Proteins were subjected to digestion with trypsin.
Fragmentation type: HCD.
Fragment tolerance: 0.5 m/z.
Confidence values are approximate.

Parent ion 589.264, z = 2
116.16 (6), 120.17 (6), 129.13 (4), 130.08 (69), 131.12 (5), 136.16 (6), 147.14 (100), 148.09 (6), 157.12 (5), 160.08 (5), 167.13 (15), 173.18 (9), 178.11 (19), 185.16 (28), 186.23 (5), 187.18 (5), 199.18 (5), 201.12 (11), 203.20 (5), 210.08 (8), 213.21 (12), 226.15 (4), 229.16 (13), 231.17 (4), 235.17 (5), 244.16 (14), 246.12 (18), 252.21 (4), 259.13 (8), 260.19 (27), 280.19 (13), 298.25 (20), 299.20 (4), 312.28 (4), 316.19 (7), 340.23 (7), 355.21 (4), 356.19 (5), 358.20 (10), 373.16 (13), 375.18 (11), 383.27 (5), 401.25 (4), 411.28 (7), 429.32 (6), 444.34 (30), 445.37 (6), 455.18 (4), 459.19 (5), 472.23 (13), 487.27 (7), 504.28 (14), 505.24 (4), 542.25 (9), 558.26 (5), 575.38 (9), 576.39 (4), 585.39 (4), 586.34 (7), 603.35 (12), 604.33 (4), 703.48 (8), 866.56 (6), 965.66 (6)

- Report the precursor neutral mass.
  1176.513 Da, the result of (m/z minus 1.00728) times 2.

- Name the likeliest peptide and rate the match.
  MNEEVMPSIQ [99%]

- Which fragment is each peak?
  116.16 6 ?
120.17 6 ?
129.13 4 y1-H2O
130.08 69 y1-NH3
131.12 5 ?
136.16 6 ?
147.14 100 y1
148.09 6 ?
157.12 5 ?
160.08 5 ?
167.13 15 ?
173.18 9 ?
178.11 19 ?
185.16 28 ?
186.23 5 ?
187.18 5 ?
199.18 5 ?
201.12 11 ?
203.20 5 ?
210.08 8 ?
213.21 12 ?
226.15 4 ?
229.16 13 b2-NH3
231.17 4 ?
235.17 5 ?
244.16 14 ?
246.12 18 b2
252.21 4 ?
259.13 8 ?
260.19 27 y2
280.19 13 ?
298.25 20 ?
299.20 4 ?
312.28 4 ?
316.19 7 ?
340.23 7 ?
355.21 4 ?
356.19 5 ?
358.20 10 b3-NH3
373.16 13 ?
375.18 11 b3
383.27 5 ?
401.25 4 ?
411.28 7 ?
429.32 6 ?
444.34 30 y4
445.37 6 y4 13C
455.18 4 ?
459.19 5 ?
472.23 13 ?
487.27 7 b4-NH3
504.28 14 b4
505.24 4 b4 13C
542.25 9 ?
558.26 5 y5-NH3
575.38 9 y5
576.39 4 y5 13C
585.39 4 b5-H2O
586.34 7 b5-NH3
603.35 12 b5
604.33 4 b5 13C
703.48 8 ?
866.56 6 ?
965.66 6 ?